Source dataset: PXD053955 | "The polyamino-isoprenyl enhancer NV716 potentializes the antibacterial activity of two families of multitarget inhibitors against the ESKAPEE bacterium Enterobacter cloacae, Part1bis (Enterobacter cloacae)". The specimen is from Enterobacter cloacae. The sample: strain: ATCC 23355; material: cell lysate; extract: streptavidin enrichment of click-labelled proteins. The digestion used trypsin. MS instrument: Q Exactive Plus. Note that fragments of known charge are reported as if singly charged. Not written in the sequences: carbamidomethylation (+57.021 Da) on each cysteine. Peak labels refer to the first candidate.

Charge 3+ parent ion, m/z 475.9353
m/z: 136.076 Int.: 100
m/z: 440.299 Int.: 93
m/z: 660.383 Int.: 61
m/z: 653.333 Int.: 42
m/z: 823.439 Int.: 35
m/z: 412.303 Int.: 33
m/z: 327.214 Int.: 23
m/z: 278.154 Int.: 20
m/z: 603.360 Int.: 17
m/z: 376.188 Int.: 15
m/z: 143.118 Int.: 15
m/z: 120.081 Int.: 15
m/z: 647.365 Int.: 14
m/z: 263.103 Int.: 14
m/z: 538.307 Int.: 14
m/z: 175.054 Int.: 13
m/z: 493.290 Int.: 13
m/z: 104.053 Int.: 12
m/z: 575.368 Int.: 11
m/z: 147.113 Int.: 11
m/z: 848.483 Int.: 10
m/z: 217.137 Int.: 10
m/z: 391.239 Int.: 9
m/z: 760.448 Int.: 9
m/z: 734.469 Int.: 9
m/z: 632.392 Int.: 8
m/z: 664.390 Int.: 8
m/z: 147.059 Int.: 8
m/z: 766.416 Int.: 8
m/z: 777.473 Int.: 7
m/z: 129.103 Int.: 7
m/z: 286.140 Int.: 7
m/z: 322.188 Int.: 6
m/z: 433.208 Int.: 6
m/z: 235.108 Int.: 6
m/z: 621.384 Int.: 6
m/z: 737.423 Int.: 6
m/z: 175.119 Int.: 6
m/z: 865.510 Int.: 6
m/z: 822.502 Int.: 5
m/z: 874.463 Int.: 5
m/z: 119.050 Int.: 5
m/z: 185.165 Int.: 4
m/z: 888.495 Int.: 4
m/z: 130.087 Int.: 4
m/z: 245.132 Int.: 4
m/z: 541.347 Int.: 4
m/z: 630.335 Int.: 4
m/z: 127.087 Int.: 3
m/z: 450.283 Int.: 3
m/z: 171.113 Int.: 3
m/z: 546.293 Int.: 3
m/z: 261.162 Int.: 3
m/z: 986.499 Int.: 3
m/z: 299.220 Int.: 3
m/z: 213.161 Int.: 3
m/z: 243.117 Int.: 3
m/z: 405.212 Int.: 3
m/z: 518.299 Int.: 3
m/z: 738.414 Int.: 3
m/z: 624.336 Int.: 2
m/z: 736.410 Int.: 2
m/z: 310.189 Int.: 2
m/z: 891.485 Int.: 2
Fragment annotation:
mz,ion
147.11,y1
278.15,y2
391.24,y3
538.31,y4
653.33,y5
766.42,y6
823.44,y7
986.50,y8
327.21,b3
440.30,b4
603.36,b5
660.38,b6
888.50,b8
129.10,y1-H2O
130.09,y1-NH3
310.19,b3-NH3
299.22,a3
412.30,a4
575.37,a5
632.39,a6
143.12,internal VA-CO
171.11,internal VA
217.14,internal LM-CO
235.11,internal DF-CO
245.13,internal LM
261.16,internal FL
263.10,internal DF
286.14,internal GID
376.19,internal IDF
405.21,internal ALYG
433.21,internal GIDF
104.05,immonium M
120.08,immonium F
136.08,immonium Y
Best match: RVALYGIDFLMK
How sure: near certain
Other possibilities: none in contention
Chemical formula: C67H108N16O16S
Calculated monoisotopic mass: 1424.7850 Da
Error: -0.6 ppm
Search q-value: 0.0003